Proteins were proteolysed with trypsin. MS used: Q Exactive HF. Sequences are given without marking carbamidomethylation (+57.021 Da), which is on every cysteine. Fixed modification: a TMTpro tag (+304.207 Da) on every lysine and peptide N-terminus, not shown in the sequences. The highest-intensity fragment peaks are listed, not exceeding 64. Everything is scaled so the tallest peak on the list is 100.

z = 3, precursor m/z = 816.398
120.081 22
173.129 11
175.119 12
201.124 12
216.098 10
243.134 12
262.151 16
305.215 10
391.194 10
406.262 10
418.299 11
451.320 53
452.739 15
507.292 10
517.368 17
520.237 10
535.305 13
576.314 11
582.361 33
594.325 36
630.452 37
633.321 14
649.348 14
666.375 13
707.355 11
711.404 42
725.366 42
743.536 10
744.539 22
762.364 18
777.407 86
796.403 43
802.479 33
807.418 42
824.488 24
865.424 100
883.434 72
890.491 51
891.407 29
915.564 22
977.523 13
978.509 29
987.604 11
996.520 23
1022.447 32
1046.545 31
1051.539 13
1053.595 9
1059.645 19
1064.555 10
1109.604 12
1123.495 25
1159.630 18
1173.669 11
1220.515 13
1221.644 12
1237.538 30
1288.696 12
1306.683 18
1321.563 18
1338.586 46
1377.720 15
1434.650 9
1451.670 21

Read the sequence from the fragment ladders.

The precursor's neutral mass is 2446.172 Da, given m/z 816.398 and charge 3+.

y series, read from the C-terminus, beginning at water plus a proton (19.018):
y1 175.119: +156.101 = R
y2 262.151: +87.032 = S
y3 391.194: +129.043 = E
y4 520.237: +129.043 = E
y5 633.321: +113.084 = L/I
y6 762.364: +129.043 = E
y7 891.407: +129.043 = E
y8 1022.447: +131.040 = M
y9 1123.495: +101.048 = T
y10 1237.538: +114.043 = N
y11 1338.586: +101.048 = T
y12 1451.670: +113.084 = L/I
MH+ minus the last y ion: 995.51 = an unread stretch

b ladder from the N-terminus, baseline proton = 1.007:
b2 507.292: +506.285 = perhaps A + M, or D + S, or T + T, after taking off the terminal +304.21 (order unknown)
b3 594.325: +87.033 = S
b4 725.366: +131.041 = M
b5 796.403: +71.037 = A
b6 883.434: +87.031 = S
b7 996.520: +113.086 = L/I
b8 1109.604: +113.084 = L/I

Together the steps give [506.285 Da]SMASLLTNTMEELEESR, with each open stretch written as its mass. L = Leu or Ile.

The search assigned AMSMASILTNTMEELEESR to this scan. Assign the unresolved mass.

Gap 506.285 -> [TMTpro]-AM (506.285)
The whole peptide comes to 2446.171 Da, against 2446.172 measured.

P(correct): 99%
Annotation: 173.13 -> SI-28 internal, 175.12 -> y1, 201.12 -> SI internal, 216.10 -> TN internal, 243.13 -> EL internal, 262.15 -> y2, 305.22 -> tag ion, 391.19 -> y3, 507.29 -> b2, 520.24 -> y4, 576.31 -> b3-18, 594.33 -> b3, 633.32 -> y5, 707.36 -> b4-18, 725.37 -> b4, 762.36 -> y6, 796.40 -> b5, 865.42 -> b6-18, 883.43 -> b6, 891.41 -> y7, 978.51 -> b7-18, 996.52 -> b7, 1022.45 -> y8, 1109.60 -> b8, 1123.50 -> y9, 1220.52 -> y10-17, 1237.54 -> y10, 1306.68 -> b10-18, 1321.56 -> y11-17, 1338.59 -> y11, 1434.65 -> y12-17, 1451.67 -> y12